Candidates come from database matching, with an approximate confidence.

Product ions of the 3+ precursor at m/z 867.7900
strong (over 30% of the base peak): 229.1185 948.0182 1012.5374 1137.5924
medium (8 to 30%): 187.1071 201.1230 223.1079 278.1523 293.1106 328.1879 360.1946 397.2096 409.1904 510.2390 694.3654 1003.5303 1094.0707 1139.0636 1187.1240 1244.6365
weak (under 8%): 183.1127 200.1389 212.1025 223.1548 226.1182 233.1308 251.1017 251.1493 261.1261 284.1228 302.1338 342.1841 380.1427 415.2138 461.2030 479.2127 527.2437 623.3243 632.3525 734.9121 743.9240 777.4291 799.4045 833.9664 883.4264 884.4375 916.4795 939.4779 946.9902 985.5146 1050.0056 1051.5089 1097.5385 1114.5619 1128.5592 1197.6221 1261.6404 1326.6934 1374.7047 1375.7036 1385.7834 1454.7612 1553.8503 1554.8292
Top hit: LDVSYEPMIVKEARYIAITMMK, probability 0.99
Molecular formula: C117H193N27O33S3
Calculated mass: 2600.3416 Da
Matched intensity: 69%
Protein: E3 ubiquitin-protein ligase MYCBP2 (Mycbp2, Q7TPH6)
Position in protein: 2351-2372
Residues whose order the peaks leave open: P7-M8, E12-I16, M21-K22
Assigned peaks: 187.1071 (VS internal); 201.1230 (a2); 223.1079 (SY-CO internal); 229.1185 (b2); 251.1017 (SY internal); 261.1261 (y2-NH3); 278.1523 (y2); 284.1228 (DVS-H2O internal); 293.1106 (YE internal); 302.1338 (DVS internal); 328.1879 (b3); 342.1841 (PMI internal); 380.1427 (SYE internal); 397.2096 (b4-H2O); 409.1904 (y3); 415.2138 (b4); 479.2127 (VSYE internal); 510.2390 (y4); 623.3243 (y5); 694.3654 (y6); 777.4291 (y13++); 833.9664 (y14++); 948.0182 (y16++); 1003.5303 (y17-H2O++); 1012.5374 (y17++); 1094.0707 (y18++); 1137.5924 (y19++); 1187.1240 (y20++); 1244.6365 (y21++); 1326.6934 (y11); 1454.7612 (y12); 1553.8503 (y13)

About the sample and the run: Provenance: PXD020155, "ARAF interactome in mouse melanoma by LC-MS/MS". Species of origin: Mus musculus. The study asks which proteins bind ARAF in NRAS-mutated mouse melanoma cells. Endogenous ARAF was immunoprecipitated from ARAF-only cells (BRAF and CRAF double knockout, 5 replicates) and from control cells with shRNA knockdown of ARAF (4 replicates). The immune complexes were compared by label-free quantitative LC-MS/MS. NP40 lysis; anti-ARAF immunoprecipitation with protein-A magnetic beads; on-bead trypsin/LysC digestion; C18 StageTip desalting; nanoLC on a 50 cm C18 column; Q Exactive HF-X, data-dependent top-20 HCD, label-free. Protein digestion was performed with trypsin. Tandem mass spectra were obtained on Q Exactive HF-X by means of HCD fragmentation.